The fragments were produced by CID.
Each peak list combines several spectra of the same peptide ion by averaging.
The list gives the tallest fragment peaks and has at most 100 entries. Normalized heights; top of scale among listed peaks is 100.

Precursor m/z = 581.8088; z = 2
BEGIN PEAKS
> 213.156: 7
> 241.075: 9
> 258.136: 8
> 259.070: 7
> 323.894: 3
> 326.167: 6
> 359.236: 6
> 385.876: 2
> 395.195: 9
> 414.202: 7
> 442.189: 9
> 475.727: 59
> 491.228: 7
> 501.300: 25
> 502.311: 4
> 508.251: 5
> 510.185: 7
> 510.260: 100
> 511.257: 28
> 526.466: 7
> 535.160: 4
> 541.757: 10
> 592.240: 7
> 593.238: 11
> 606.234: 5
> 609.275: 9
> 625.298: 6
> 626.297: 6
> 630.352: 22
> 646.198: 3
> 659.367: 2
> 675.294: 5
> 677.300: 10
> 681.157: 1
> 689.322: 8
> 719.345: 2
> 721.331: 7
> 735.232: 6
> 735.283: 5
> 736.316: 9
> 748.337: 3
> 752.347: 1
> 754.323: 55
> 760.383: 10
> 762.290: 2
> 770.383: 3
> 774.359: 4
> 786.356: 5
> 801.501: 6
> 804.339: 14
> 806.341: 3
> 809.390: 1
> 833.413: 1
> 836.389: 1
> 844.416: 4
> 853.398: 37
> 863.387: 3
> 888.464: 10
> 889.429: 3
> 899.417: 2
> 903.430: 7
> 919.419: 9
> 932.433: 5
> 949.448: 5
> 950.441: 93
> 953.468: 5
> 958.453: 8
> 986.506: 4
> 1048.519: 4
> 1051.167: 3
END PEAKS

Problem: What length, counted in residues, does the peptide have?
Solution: The peptide has 10 residues.

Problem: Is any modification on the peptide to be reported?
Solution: No modification to report.

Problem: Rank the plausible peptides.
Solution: VIPVEDPHEK, probability 99%

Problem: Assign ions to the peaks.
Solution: 510.260 y4, 950.441 y8, 475.727 y8²⁺, 754.323 y6, 853.398 y7, 511.257 y4 iso1, 736.316 y6-H2O, 395.195 y3-H2O, 258.136 y2-H2O, 213.156 b2, 326.167 internal-PVE, 625.298 y5, 932.433 y8-H2O, 675.294 internal-PVEDPH, 836.389 y7-NH3

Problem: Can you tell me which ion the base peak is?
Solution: Peak at m/z 510.260, assigned y4: the last 4 residues (PHEK), charge 1+.

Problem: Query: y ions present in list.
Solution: y4, y5, y6, y7 and y8.

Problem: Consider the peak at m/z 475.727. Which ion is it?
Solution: The ion at m/z 475.727 is y8²⁺, corresponding to the last 8 residues (PVEDPHEK), charge 2+.